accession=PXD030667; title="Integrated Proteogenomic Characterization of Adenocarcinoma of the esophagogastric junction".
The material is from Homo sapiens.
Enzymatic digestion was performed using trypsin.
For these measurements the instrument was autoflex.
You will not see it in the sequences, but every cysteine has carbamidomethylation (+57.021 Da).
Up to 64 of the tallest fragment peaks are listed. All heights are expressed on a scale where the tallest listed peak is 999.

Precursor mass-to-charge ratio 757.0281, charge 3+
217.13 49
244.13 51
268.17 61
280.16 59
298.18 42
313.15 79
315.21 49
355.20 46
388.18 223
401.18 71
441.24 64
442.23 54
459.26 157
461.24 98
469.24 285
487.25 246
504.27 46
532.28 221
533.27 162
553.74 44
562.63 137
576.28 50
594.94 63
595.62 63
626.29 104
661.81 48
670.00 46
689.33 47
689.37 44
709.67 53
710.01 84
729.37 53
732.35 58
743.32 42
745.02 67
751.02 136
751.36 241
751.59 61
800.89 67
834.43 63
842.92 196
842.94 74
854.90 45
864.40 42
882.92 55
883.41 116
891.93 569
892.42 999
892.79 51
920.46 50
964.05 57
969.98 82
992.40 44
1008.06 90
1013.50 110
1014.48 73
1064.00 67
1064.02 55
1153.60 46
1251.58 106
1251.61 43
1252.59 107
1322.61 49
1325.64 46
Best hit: AATSGVPSIYAPSTYAHLS(ph)PAK (0.85)
Mods: phosphorylation on S19
Molecular formula: C99H154N25O34P
Error: -8.9 ppm
Bonds covered: 9 of 21
Protein: Lipolysis-stimulated lipoprotein receptor (LSR, Q86X29)
Protein positions: 314-335
Species: Homo sapiens
Peak identities:
315.21 → y3
732.35 → y6
1251.58 → y11
626.29 → y11(2+)
1322.61 → y12
661.81 → y12(2+)
891.93 → y16(2+)
969.98 → y18(2+)
1013.50 → y19(2+)
1064.02 → y20(2+)
709.67 → y20(3+)
244.13 → b3
388.18 → b5
487.25 → b6
298.18 → y3-NH3
1153.60 → y11-H3PO4
842.94 → y16-H3PO4(2+)
882.92 → y16-H2O(2+)
883.41 → y16-NH3(2+)
313.15 → b4-H2O
469.24 → b6-H2O
459.26 → a6
751.02 → precursor-H2O(3+)
751.36 → precursor-NH3(3+)
461.24 → int. PSIY
532.28 → int. PSIYA
710.01 → y20(3+)+i
892.42 → y16(2+)+i
1252.59 → y11+i